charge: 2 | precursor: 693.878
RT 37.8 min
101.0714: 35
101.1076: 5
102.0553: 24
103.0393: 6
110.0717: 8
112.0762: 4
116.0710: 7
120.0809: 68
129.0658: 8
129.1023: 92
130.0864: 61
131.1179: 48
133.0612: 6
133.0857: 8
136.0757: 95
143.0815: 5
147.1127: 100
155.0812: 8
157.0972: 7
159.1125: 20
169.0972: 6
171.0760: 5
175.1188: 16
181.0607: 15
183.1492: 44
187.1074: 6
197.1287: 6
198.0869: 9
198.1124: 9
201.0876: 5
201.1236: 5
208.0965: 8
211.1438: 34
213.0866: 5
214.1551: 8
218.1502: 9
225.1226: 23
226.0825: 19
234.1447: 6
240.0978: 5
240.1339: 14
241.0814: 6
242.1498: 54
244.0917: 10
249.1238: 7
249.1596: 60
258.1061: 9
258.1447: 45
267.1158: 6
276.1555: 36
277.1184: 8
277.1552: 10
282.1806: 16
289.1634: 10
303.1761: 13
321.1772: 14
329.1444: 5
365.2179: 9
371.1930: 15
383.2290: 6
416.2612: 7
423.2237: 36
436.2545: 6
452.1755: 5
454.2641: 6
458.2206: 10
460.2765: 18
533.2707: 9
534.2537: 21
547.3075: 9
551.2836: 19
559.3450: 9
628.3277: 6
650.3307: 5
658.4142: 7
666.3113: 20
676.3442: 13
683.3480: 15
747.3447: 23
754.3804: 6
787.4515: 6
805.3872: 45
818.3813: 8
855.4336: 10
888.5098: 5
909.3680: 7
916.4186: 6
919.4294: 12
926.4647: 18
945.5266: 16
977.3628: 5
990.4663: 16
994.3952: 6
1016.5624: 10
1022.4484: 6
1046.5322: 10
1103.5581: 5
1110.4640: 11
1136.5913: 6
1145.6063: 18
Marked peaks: 101.07 Q immonium, 101.11 K immonium, 102.06 E immonium, 129.10 y(1)-18, 130.09 y(1)-17, 147.11 y(1), 201.12 y(2)-17, 214.16 a(2), 218.15 y(2), 225.12 b(2)-17, 240.10 internal EAG-18, 242.15 b(2), 258.11 internal EAG, 329.14 internal QEA, 371.19 b(3), 460.28 y(3), 559.35 y(4), 628.33 y(11)-18^2, 658.41 y(5), 787.45 y(6), 888.51 y(7), 945.53 y(8), 1016.56 y(9), 1145.61 y(10)
Proposed sequence: IQEAGTEVVK(glut)AK
Estimated confidence: 90%
PTMs: glutarylation on K10
Theoretical neutral mass: 1385.7402 Da
Bond coverage: 10 of 11
Protein: Malate dehydrogenase, mitochondrial (MDH2, P40926)
Position in protein: 230-241
Precursor neutral mass: 1385.741 Da
Residues whose order the peaks leave open: I1-Q2

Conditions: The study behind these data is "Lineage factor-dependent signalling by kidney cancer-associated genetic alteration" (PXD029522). Source organism: Homo sapiens. Conditions of this sample: material: cells; health: clear cell renal cell carcinoma; treatment: anti-HIF2A pull-down. The digestion used trypsin. The fragmentation method was HCD, and the measurements were made on Q Exactive.